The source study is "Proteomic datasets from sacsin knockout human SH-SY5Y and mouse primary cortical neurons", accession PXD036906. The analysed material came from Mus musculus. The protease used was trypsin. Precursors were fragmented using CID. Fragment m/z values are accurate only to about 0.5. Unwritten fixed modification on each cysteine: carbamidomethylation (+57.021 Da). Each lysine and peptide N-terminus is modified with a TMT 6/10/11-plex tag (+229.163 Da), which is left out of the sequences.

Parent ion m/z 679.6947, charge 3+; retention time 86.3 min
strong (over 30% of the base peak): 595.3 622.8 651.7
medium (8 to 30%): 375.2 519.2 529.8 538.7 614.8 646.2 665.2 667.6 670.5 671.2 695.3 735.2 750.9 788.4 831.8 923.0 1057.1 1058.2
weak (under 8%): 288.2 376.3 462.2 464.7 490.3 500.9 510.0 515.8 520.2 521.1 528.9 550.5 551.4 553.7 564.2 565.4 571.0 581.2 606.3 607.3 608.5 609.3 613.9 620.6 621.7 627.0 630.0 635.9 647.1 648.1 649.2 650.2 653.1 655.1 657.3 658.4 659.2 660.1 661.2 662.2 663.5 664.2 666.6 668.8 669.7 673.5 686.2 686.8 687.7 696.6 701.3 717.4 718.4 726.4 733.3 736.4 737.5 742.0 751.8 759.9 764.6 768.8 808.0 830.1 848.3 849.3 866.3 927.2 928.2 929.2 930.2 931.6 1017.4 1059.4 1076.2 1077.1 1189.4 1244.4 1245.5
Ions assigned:
288.2	y2
375.2	y3
462.2	y4
519.2	y5
648.1	y6
735.2	y7
848.3	y8
646.2	b4
538.7	b8(2+)
595.3	b9(2+)
651.7	b10(2+)
695.3	b11(2+)
788.4	b13(2+)
831.8	b14(2+)
529.8	b8-H2O(2+)
750.9	b12-H2O(2+)
923.0	b16-H2O(2+)
520.2	y5 M+1
647.1	b4 M+1
649.2	y6 M+1
736.4	y7 M+1
849.3	y8 M+1
Hits:
#1 TESVPFEGLLSEGSSIR (confidence 0.98)
Modified residues: only the fixed ones | Molecular formula: C86[13C]4H146N21[15N]O31 | Error: -0.3 ppm | Explained intensity: 43% | Protein: Seizure 6-like protein (Sez6l, Q6P1D5) | Residues: 465-481 | Protein's organism: Mus musculus | Observed mass: 2036.062 Da | Order taken from the database: T1-V4, P5-G8, I16-R17